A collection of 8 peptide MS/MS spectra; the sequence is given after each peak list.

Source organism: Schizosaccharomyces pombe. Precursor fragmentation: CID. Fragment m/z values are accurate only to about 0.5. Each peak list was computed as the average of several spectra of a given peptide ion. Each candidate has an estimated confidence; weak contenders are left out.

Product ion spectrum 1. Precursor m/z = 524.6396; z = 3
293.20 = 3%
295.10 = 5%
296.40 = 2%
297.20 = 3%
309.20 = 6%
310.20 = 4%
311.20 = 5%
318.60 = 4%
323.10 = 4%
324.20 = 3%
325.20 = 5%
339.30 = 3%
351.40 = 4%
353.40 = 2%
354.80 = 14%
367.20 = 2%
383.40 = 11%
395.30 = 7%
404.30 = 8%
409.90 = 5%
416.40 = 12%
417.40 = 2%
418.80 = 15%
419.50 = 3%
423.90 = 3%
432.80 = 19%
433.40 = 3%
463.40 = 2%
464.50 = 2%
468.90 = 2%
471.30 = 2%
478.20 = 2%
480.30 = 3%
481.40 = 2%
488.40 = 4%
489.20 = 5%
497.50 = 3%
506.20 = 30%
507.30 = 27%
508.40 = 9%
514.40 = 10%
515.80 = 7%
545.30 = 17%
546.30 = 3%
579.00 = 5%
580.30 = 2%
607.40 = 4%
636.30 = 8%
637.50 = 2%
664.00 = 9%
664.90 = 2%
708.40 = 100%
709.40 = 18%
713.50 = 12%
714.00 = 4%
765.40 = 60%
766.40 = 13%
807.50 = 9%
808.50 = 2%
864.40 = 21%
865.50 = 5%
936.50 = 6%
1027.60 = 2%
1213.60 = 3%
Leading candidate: LPALLQEVYEGLVK (very strong, 99%)
Annotated peaks:
| m/z | ion |
|---|---|
| 416.40 | y4 |
| 545.30 | y5 |
| 708.40 | y6 |
| 354.80 | y6^2 |
| 807.50 | y7 |
| 404.30 | y7^2 |
| 936.50 | y8 |
| 468.90 | y8^2 |
| 395.30 | b4 |
| 636.30 | b6 |
| 765.40 | b7 |
| 383.40 | b7^2 |
| 864.40 | b8 |
| 432.80 | b8^2 |
| 1027.60 | b9 |
| 514.40 | b9^2 |
| 579.00 | b10^2 |
| 1213.60 | b11 |
| 607.40 | b11^2 |
| 664.00 | b12^2 |
| 713.50 | b13^2 |
| 417.40 | y4 13C |
| 546.30 | y5 13C |
| 709.40 | y6 13C |
| 766.40 | b7 13C |
| 808.50 | y7 13C |
| 865.50 | b8 13C |

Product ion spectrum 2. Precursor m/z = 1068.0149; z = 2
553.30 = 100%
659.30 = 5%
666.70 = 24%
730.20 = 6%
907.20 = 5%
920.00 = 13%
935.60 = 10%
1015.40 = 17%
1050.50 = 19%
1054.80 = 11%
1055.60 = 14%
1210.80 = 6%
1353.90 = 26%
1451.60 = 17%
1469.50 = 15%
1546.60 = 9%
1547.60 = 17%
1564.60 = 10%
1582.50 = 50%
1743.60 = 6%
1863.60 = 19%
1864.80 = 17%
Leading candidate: SFDGNM(ox)NPSDFQLLPLAPR (strong, 90%)
Annotated peaks:
| m/z | ion |
|---|---|
| 553.30 | y5 |
| 1054.80 | y9 |
| 1353.90 | y12 |
| 1469.50 | b13 |
| 1582.50 | b14 |
| 1863.60 | b17 |
| 1015.40 | y18-H2O^2 |
| 1451.60 | b13-H2O |
| 1564.60 | b14-H2O |

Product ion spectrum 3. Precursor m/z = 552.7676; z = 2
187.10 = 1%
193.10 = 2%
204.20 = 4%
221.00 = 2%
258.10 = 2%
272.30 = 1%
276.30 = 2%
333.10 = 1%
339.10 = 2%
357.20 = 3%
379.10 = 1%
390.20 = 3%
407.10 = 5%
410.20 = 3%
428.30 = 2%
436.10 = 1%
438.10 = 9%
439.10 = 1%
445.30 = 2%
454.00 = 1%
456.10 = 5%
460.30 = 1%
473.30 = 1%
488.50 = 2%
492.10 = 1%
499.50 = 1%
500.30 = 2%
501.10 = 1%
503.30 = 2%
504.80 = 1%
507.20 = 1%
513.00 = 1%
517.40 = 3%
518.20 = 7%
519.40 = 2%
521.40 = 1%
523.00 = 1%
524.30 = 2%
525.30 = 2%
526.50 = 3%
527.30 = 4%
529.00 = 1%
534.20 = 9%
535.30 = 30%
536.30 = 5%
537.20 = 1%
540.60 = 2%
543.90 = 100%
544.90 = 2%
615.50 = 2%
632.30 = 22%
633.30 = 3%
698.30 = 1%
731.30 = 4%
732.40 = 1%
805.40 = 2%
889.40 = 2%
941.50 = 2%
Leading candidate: QSGTVNQNEK (very strong, 99%)
Annotated peaks:
| m/z | ion |
|---|---|
| 390.20 | y3 |
| 518.20 | y4 |
| 632.30 | y5 |
| 731.30 | y6 |
| 889.40 | y8 |
| 456.10 | b5-NH3 |
| 543.90 | p-H2O^2 |
| 633.30 | y5 13C |
| 732.40 | y6 13C |

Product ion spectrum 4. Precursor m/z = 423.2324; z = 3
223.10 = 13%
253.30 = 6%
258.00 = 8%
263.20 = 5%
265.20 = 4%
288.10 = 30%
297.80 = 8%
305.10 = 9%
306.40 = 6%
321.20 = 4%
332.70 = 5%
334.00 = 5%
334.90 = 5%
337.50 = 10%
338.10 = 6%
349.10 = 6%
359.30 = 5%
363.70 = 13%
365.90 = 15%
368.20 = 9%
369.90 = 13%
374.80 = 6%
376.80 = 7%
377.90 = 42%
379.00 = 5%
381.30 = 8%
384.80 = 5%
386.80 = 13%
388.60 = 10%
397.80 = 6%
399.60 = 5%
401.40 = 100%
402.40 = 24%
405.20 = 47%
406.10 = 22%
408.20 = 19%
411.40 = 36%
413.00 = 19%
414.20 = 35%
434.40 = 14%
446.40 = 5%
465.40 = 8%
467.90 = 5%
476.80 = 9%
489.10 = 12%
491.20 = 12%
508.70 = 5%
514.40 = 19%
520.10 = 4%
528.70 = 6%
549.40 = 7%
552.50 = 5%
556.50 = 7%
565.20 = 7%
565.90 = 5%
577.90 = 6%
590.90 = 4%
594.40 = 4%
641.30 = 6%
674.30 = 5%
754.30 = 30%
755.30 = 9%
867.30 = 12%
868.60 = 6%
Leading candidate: IVHDEC(cam)IILR (very strong, 99%)
Annotated peaks:
| m/z | ion |
|---|---|
| 288.10 | y2 |
| 401.40 | y3 |
| 514.40 | y4 |
| 674.30 | y5 |
| 337.50 | y5^2 |
| 577.90 | y9^2 |
| 465.40 | b4 |
| 594.40 | b5 |
| 297.80 | b5^2 |
| 754.30 | b6 |
| 377.90 | b6^2 |
| 867.30 | b7 |
| 434.40 | b7^2 |
| 491.20 | b8^2 |
| 755.30 | b6 13C |

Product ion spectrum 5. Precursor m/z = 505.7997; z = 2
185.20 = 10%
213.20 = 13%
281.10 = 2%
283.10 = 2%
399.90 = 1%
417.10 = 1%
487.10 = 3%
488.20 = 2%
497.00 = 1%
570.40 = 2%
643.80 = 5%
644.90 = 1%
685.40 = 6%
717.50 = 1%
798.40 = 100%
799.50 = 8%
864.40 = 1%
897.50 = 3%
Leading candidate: IVLDYLFK (very strong, 99%)
Annotated peaks:
| m/z | ion |
|---|---|
| 685.40 | y5 |
| 798.40 | y6 |
| 897.50 | y7 |
| 213.20 | b2 |
| 717.50 | b6 |
| 185.20 | a2 |
| 799.50 | y6 13C |

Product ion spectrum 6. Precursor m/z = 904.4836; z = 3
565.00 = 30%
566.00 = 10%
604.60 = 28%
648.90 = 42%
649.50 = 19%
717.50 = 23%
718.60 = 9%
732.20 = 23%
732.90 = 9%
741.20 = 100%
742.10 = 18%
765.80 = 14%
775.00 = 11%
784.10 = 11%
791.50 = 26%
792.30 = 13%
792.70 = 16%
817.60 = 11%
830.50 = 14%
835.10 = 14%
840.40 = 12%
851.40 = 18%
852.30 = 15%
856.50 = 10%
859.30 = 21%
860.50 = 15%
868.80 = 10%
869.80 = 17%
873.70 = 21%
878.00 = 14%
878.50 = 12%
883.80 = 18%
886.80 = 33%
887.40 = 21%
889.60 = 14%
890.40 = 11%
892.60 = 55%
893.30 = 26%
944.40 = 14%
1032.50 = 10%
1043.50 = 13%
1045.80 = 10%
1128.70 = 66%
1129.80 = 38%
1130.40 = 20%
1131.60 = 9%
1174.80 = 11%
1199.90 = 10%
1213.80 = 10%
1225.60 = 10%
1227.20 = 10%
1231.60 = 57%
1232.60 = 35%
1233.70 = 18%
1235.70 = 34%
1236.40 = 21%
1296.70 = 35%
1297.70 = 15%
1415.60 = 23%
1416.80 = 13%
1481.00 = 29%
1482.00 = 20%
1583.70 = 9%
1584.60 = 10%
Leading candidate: IKPDQSFNLSTPSPAPSNLITLQSR (very strong, 99%)
Annotated peaks:
| m/z | ion |
|---|---|
| 717.50 | y6 |
| 830.50 | y7 |
| 944.40 | y8 |
| 1128.70 | y10 |
| 565.00 | y10^2 |
| 1296.70 | y12 |
| 648.90 | y12^2 |
| 1481.00 | y14 |
| 741.20 | y14^2 |
| 791.50 | y15^2 |
| 835.10 | y16^2 |
| 1235.70 | y23^2 |
| 1043.50 | b9 |
| 1231.60 | b11 |
| 1415.60 | b13 |
| 1583.70 | b15 |
| 1225.60 | b23^2 |
| 1045.80 | b20-H2O^2 |
| 718.60 | y6 13C |
| 1232.60 | b11 13C |
| 1297.70 | y12 13C |
| 1482.00 | y14 13C |
| 1584.60 | b15 13C |

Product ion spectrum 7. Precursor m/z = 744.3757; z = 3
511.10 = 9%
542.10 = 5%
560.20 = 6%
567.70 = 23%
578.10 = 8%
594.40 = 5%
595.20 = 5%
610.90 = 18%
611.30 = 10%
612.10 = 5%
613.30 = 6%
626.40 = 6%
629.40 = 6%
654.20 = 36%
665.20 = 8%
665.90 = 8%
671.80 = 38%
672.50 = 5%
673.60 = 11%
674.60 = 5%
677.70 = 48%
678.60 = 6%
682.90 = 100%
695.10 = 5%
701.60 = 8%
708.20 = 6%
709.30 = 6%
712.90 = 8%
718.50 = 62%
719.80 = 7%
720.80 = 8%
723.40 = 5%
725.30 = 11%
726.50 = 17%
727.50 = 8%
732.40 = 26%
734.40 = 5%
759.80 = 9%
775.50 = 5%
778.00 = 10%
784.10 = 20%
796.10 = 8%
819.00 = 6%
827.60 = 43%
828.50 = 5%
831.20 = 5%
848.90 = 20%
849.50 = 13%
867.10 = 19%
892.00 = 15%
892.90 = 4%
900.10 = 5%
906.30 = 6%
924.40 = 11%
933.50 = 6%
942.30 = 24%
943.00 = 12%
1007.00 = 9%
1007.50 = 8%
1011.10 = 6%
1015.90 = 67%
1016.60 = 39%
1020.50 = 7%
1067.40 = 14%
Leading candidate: SIFTESMAGSSLPVVVAHGEGR (very strong, 99%)
Annotated peaks:
| m/z | ion |
|---|---|
| 725.30 | y7 |
| 1020.50 | y10 |
| 567.70 | y11^2 |
| 610.90 | y12^2 |
| 654.20 | y13^2 |
| 682.90 | y14^2 |
| 718.50 | y15^2 |
| 784.10 | y16^2 |
| 827.60 | y17^2 |
| 892.00 | y18^2 |
| 942.30 | y19^2 |
| 1015.90 | y20^2 |
| 677.70 | y20^3 |
| 578.10 | b5 |
| 665.20 | b6 |
| 924.40 | b9 |
| 560.20 | b5-H2O |

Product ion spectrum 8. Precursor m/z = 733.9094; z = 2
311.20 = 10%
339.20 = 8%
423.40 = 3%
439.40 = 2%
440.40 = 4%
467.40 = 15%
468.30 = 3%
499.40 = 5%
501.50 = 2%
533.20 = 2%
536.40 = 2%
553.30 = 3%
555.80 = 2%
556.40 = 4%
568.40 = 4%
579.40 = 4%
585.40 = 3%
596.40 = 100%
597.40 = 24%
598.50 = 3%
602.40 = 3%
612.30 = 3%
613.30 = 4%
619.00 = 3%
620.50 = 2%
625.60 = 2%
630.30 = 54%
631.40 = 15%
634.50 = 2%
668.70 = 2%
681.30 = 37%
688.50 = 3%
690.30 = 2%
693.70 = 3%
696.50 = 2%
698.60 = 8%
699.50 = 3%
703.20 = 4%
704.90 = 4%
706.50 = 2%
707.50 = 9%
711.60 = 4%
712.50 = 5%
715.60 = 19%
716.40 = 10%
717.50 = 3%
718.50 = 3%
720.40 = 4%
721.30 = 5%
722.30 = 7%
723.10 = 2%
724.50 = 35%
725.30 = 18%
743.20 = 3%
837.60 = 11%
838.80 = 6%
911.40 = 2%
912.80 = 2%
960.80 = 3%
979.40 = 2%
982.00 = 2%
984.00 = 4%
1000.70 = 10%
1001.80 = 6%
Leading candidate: Q(pyro)GGIQYLKPPVQR (very strong, 99%)
Annotated peaks:
| m/z | ion |
|---|---|
| 499.40 | y4 |
| 596.40 | y5 |
| 724.50 | y6 |
| 837.60 | y7 |
| 1000.70 | y8 |
| 339.20 | b4 |
| 467.40 | b5 |
| 630.30 | b6 |
| 579.40 | y5-NH3 |
| 706.50 | y6-H2O |
| 707.50 | y6-NH3 |
| 612.30 | b6-H2O |
| 613.30 | b6-NH3 |
| 311.20 | a4 |
| 468.30 | b5 13C |
| 597.40 | y5 13C |
| 631.40 | b6 13C |
| 1001.80 | y8 13C |